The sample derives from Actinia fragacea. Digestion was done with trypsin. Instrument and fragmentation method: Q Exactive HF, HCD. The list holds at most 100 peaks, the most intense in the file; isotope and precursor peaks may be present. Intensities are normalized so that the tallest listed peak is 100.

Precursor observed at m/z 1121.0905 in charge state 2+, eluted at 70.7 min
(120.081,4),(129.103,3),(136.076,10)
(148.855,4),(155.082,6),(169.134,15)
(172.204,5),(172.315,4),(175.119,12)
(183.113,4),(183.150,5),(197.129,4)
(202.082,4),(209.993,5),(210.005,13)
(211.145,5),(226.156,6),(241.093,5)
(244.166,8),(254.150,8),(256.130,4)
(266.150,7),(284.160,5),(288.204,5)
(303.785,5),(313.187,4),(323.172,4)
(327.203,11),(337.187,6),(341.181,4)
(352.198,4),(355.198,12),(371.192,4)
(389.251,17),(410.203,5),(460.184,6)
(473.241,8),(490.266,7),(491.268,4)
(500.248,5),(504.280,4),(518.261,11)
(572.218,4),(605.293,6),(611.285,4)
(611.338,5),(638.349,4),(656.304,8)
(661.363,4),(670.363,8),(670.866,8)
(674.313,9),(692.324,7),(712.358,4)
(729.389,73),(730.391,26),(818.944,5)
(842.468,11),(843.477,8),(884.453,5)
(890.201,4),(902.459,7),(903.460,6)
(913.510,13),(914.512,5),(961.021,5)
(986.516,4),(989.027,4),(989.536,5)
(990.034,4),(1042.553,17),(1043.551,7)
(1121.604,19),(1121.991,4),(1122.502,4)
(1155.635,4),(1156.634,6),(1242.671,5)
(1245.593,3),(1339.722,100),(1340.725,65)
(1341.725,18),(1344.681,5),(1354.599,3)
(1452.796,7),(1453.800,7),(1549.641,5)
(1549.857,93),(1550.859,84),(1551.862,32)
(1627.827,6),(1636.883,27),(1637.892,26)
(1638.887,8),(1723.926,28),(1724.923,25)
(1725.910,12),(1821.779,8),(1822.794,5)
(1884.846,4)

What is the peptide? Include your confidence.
{"YTGPVSSPLPSLEALPQDTLR": "secure"}

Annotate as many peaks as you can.
136.08 = imm. Y; 155.08 = internal GP; 169.13 = internal PV-CO; 175.12 = y1; 183.15 = internal PL-CO; 197.13 = internal PV; 211.15 = internal PL; 254.15 = internal GPV; 256.13 = internal TGP; 266.15 = internal PVS-H2O; 284.16 = internal PVS; 288.20 = y2; 341.18 = internal GPVS; 355.20 = internal TGPV; 371.19 = internal PVSS; 389.25 = y3; 490.27 = a5; 491.27 = a5 iso1; 500.25 = b5-H2O; 504.28 = y4; 518.26 = b5; 605.29 = b6; 611.34 = internal PSLEAL; 661.36 = y12-H2O^2; 670.36 = y12^2; 670.87 = y12^2 iso1; 674.31 = b7-H2O; 692.32 = b7; 712.36 = y6-NH3; 729.39 = y6; 730.39 = y6 iso1; 818.94 = y15^2; 842.47 = y7; 843.48 = y7 iso1; 884.45 = b9-H2O; 902.46 = b9; 903.46 = b9 iso1; 913.51 = y8; 914.51 = y8 iso1; 989.03 = y19^2; 989.54 = y19^2 iso1; 990.03 = y19^2 iso2; 1042.55 = y9; 1043.55 = y9 iso1; 1155.64 = y10; 1156.63 = y10 iso1; 1242.67 = y11; 1339.72 = y12; 1340.73 = y12 iso1; 1341.73 = y12 iso2; 1452.80 = y13; 1453.80 = y13 iso1; 1549.86 = y14; 1550.86 = y14 iso1; 1551.86 = y14 iso2; 1636.88 = y15; 1637.89 = y15 iso1; 1638.89 = y15 iso2; 1723.93 = y16; 1724.92 = y16 iso1

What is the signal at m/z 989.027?
At m/z 989.027 the ion is y19^2, which denotes the last 19 residues (GPVSSPLPSLEALPQDTLR), charge 2+.

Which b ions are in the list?
b5, b6, b7 and b9.

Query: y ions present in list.
y1, y2, y3, y4, y6, y7, y8, y9, y10, y11, y12, y13, y14, y15, y16 and y19.